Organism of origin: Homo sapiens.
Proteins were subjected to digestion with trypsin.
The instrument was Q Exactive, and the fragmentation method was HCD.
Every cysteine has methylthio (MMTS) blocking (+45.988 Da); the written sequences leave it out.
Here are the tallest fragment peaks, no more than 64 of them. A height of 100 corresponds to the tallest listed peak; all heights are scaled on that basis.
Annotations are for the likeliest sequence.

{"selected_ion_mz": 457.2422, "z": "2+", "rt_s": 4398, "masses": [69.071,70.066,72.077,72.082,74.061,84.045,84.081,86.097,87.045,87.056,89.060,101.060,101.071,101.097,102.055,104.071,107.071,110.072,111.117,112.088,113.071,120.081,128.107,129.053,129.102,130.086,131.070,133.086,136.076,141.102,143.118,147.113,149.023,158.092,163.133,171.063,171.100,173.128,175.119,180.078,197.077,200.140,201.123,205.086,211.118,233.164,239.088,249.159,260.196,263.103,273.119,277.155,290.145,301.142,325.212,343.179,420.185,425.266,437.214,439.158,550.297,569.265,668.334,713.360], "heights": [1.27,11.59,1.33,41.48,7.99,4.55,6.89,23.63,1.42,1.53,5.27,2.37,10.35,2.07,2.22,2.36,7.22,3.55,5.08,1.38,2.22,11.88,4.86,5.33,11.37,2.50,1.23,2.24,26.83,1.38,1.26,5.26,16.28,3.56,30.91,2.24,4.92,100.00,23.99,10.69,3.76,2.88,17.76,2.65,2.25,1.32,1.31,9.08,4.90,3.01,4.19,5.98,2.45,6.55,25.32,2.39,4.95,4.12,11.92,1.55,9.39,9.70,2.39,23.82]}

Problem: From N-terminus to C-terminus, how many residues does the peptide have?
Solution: It has 7 residues.

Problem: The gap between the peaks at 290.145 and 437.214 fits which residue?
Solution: The residue matching the gap of 147.069 is phenylalanine (F), residue mass 147.068.

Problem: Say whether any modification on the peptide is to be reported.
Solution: No, nothing to report.

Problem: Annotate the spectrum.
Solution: [(72.08, "V immonium"), (74.06, "a1"), (86.10, "L/I immonium"), (112.09, "R-NH3 immonium"), (120.08, "F immonium"), (136.08, "Y immonium"), (158.09, "y1-NH3"), (173.13, "a2"), (175.12, "y1"), (201.12, "b2"), (249.16, "int. YL-CO"), (263.10, "int. FD"), (273.12, "y2-NH3"), (277.16, "int. YL"), (290.15, "y2"), (420.19, "y3-NH3"), (437.21, "y3"), (550.30, "y4"), (713.36, "y5")]

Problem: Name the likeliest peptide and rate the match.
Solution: TVYLFDR
Match confidence: almost certain, 99%

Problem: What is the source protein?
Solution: Structural maintenance of chromosomes flexible hinge domain-containing protein 1 (SMCHD1, A6NHR9), residues 27 to 33.

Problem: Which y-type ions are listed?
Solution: y1, y2, y3, y4 and y5.

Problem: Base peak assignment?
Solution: The ion a2 gives the peak at m/z 173.128; it corresponds to the first 2 residues (TV), charge 1+, minus CO.

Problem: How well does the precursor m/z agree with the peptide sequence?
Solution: Computed m/z 457.2425, giving -0.7 ppm error.